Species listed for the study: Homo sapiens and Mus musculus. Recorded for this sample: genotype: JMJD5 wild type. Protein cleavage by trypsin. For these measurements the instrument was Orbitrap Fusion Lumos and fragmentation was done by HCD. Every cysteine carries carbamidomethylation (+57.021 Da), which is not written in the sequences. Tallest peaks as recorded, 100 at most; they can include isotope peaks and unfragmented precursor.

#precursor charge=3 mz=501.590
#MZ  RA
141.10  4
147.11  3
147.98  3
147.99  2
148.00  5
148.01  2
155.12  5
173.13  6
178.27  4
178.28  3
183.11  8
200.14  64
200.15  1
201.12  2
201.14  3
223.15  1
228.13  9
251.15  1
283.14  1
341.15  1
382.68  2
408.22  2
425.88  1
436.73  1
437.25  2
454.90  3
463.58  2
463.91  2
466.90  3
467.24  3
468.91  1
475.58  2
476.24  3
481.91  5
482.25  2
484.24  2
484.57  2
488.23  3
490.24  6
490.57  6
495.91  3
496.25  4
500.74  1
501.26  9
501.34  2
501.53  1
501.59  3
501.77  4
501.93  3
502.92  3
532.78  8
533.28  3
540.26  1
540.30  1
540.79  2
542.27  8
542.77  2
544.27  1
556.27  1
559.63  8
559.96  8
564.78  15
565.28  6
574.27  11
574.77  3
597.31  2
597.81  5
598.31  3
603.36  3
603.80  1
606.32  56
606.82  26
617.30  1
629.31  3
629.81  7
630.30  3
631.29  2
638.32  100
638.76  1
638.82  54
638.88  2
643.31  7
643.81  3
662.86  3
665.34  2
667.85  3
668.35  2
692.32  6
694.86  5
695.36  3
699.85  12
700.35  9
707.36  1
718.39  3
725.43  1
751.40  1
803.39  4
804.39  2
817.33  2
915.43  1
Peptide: NIFGRYSSQRM(ox)K 99%
Mods: oxidation on M11
Elemental formula: C64H103N21O19S
Calculated mass: 1501.7460 Da
Matched intensity: 62%
Bonds covered: 6 of 11
Neutral mass: 1501.748 Da
Residues the ladder does not order: G4-R5, Y6-S7, S8-M11
Peaks accounted for: 638.32 = y10++ | 200.14 = a2 | 606.32 = y10-CH4SO++ | 638.82 = y10++ isotope | 606.82 = y10-CH4SO++ isotope | 564.78 = y9++ | 228.13 = b2 | 532.78 = y9-CH4SO++ | 629.81 = y10-NH3++ | 565.28 = y9++ isotope | 694.86 = y11++ | 496.25 = precursor-NH3+++ isotope | 501.93 = precursor+++ isotope | 501.59 = precursor+++ | 630.30 = y10-NH3++ isotope | 147.11 = y1 | 495.91 = precursor-NH3+++ | 201.14 = a2 isotope | 629.31 = y10-H2O++ | 662.86 = y11-CH4SO++ | 533.28 = y9-CH4SO++ isotope | 695.36 = y11++ isotope | 463.58 = y11+++ | 665.34 = y5 | 463.91 = y11+++ isotope | 425.88 = y10+++ | 556.27 = y9-NH3++ | 915.43 = y7